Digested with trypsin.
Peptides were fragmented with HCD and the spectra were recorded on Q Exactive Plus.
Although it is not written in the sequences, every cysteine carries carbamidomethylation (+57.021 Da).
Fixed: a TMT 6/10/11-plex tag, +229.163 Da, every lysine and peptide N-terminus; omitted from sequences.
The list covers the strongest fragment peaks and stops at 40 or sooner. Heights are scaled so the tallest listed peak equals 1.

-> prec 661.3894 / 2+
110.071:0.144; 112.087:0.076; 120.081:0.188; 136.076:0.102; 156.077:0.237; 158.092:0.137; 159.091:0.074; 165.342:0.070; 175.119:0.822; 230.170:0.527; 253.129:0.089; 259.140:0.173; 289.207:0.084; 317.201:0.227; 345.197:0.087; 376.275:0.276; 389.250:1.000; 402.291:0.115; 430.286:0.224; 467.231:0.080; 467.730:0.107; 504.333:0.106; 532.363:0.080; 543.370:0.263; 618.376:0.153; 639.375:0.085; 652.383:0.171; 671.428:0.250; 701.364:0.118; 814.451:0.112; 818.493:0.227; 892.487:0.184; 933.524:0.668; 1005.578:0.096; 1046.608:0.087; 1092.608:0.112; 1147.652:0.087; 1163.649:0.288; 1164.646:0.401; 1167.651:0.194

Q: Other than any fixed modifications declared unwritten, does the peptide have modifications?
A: No, nothing to report.

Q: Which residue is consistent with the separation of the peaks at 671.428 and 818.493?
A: Peak-to-peak difference 147.065; matches phenylalanine (F), residue mass 147.068.

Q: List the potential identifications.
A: SILQFDLTR - confident, 99%

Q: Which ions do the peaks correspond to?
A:
| m/z | ion |
|---|---|
| 389.250 | y3 |
| 175.119 | y1 |
| 933.524 | b6 |
| 230.170 | tag ion |
| 543.370 | b3 |
| 671.428 | b4 |
| 818.493 | b5 |
| 317.201 | b1 |
| 430.286 | b2 |
| 120.081 | immonium F |
| 892.487 | y7 |
| 259.140 | y2-NH3 |
| 652.383 | precursor-H2O 2+ |
| 158.092 | y1-NH3 |
| 402.291 | a2 |
| 1005.578 | y8 |
| 1147.652 | b8 |
| 1046.608 | b7 |
| 289.207 | a1 |
| 112.087 | immonium R-NH3 |

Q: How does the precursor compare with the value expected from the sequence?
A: Calc. m/z 661.3875, error +2.9 ppm.

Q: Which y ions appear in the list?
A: y1, y3, y7 and y8.